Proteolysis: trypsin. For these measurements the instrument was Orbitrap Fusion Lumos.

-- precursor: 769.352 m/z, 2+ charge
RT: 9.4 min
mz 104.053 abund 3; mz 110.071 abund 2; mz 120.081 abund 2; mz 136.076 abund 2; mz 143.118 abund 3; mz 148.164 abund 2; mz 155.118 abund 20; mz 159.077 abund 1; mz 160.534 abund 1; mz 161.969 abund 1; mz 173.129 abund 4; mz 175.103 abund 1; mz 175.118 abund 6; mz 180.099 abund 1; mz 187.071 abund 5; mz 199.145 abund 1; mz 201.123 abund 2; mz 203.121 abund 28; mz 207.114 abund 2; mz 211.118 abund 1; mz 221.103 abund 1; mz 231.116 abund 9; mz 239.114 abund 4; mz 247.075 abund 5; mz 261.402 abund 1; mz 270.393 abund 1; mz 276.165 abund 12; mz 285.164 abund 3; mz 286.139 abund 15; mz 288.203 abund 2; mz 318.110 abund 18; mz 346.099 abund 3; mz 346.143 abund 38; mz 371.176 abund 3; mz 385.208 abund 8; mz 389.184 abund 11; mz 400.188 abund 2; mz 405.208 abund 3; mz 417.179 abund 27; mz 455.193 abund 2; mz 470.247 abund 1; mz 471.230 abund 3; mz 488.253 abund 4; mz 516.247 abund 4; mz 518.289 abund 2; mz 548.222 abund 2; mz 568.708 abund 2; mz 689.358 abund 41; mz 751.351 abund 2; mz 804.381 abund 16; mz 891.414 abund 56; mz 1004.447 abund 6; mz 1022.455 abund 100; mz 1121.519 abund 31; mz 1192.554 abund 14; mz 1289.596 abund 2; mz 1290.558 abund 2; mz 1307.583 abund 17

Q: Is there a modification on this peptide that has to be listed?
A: No, nothing to report.

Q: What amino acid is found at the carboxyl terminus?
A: Arginine (R).

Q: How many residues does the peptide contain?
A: Number of residues: 14.

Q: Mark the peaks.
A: 1022.455 [y9] | 891.414 [y8] | 689.358 [y6] | 346.143 [b3] | 1121.519 [y10] | 203.121 [a2] | 417.179 [b4] | 318.110 [internal-MDA] | 1307.583 [y12] | 804.381 [y7] | 286.139 [internal-DAV] | 1192.554 [y11] | 276.165 [y2] | 389.184 [a4] | 231.116 [b2] | 1004.447 [y9-H2O] | 175.118 [y1] | 247.075 [internal-MD] | 187.071 [internal-DA] | 488.253 [a5] | 516.247 [b5] | 405.208 [y3] | 104.053 [M immonium] | 1290.558 [y12-NH3] | 518.289 [y4] | 159.077 [internal-DA-CO]

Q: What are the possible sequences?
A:
1) VMDAVMSDGNLETR (0.99)

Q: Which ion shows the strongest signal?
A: m/z 1022.455 corresponds to y9, i.e. the last 9 residues (MSDGNLETR), charge 1+.

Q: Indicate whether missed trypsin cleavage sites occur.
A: Zero missed sites.